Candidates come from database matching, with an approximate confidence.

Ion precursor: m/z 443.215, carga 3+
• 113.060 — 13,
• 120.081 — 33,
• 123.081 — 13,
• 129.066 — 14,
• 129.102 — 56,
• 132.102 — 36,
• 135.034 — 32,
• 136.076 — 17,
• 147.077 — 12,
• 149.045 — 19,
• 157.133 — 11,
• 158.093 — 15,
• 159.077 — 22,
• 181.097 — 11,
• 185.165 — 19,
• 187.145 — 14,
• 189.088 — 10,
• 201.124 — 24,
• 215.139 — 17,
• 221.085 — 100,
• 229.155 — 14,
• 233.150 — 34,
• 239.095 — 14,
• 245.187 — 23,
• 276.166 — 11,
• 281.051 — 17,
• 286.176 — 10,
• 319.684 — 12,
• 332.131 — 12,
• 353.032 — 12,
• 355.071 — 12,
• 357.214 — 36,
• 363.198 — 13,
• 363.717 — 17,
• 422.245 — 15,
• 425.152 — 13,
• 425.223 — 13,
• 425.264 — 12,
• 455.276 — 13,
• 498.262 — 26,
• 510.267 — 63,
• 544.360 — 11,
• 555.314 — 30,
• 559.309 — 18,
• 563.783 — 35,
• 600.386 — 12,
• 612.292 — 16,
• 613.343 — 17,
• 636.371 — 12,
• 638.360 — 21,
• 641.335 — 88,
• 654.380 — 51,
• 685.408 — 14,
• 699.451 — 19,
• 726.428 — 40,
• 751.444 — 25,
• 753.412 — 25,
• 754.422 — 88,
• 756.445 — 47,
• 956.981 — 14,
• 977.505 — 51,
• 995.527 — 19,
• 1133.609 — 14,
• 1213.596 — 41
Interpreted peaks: 120.081 is Imm-F | 158.093 is y1-NH3+ | 276.166 is y2+ | 319.684 is y5++ | 357.214 is internal DIK | 363.198 is y3+ | 425.223 is y7-NH3++ | 498.262 is y8++ | 510.267 is y4+ | 563.783 is y9++ | 638.360 is y5+ | 751.444 is y6+ | 977.505 is y8-H2O+ | 995.527 is y8+ | 1213.596 is y10+
Call: NSMEDIKFSTR
Estimated confidence: confident, 99%
Mods: none
Calculated monoisotopic mass: 1326.6238 Da
Matched intensity: 26%
Backbone bonds with an ion: 8 of 10
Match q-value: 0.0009
Protein match: Chloride intracellular channel protein 4 (CLIC4, Q9Y696)
Species: Homo sapiens
Neutral mass: 1326.623 Da
Order not shown by the fragments: E4-D5, T10-R11

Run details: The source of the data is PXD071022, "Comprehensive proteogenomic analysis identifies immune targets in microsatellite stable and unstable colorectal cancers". Species: Homo sapiens. Sample conditions: material: primary tumor tissue (colon); clinical group: colorectal adenocarcinoma; extract: HLA class I peptides (W6/32 immunoprecipitation). Keep in mind that nobody digested this sample with a protease before measuring it. MS/MS acquired on Orbitrap Ascend.